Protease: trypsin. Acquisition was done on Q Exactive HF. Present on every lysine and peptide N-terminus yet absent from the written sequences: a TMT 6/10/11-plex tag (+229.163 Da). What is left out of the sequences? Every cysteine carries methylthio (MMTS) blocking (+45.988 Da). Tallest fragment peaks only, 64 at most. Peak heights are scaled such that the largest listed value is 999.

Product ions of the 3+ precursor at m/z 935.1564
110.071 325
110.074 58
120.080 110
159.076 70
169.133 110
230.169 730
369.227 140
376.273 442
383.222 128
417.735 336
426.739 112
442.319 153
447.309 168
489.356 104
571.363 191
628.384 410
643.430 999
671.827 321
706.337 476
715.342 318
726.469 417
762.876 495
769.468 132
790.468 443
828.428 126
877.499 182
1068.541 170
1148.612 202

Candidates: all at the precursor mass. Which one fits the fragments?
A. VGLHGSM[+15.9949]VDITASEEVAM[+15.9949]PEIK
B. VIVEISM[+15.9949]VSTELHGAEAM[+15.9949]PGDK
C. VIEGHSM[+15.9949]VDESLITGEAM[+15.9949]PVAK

C, namely VIEGHSM[+15.9949]VDESLITGEAM[+15.9949]PVAK. Match counts for b and y ions: 2 for A, 2 for B and 13 for C.

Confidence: 0.99
Peak annotations:
643.430 y4
230.169 cleaved tag
762.876 b12-H2O++
706.337 b11-H2O++
790.468 y5
376.273 y1
726.469 y5-CH4SO
628.384 b4
417.735 b6-H2O++
110.071 immonium H
671.827 b10++
715.342 b11++
1148.612 y9
571.363 b3
447.309 y2
442.319 b2
383.222 b5++
828.428 b13++
426.739 b6++
159.076 internal TG